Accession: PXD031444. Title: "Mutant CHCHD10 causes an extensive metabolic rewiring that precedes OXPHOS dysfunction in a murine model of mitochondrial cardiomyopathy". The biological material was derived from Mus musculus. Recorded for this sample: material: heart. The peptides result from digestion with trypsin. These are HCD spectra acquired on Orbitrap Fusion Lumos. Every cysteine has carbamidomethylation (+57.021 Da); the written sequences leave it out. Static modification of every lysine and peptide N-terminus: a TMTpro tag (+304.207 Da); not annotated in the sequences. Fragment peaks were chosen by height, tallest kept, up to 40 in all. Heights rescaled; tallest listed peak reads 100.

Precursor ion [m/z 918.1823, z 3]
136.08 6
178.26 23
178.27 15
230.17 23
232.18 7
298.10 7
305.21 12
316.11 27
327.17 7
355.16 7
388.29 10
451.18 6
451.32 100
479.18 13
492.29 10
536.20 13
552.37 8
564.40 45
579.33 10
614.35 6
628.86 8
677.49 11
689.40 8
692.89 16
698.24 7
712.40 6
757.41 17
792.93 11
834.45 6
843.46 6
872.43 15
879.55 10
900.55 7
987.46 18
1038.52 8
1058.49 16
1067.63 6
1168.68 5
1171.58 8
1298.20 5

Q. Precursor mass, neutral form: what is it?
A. 2751.525 Da, found by subtracting 1.00728 from the m/z and multiplying the difference by 3.

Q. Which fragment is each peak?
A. whole tag (305.21) | y1 (451.32) | b3++ (492.29) | y2 (564.40) | b5++ (579.33) | b6++ (628.86) | y3 (677.49) | b7++ (692.89) | b8++ (757.41) | b9++ (792.93) | b10-H2O++ (834.45) | b10++ (843.46) | y5 (879.55) | b14++ (1038.52) | y7 (1067.63) | y8 (1168.68)

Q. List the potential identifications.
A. MKDSSVQEATSTSDILK [99%]

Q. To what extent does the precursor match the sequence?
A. The deviation from the calculated m/z of 918.1788 is +3.8 ppm.

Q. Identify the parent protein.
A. Serine/arginine repetitive matrix protein 1 (Srrm1, Q52KI8), residues 230 to 246.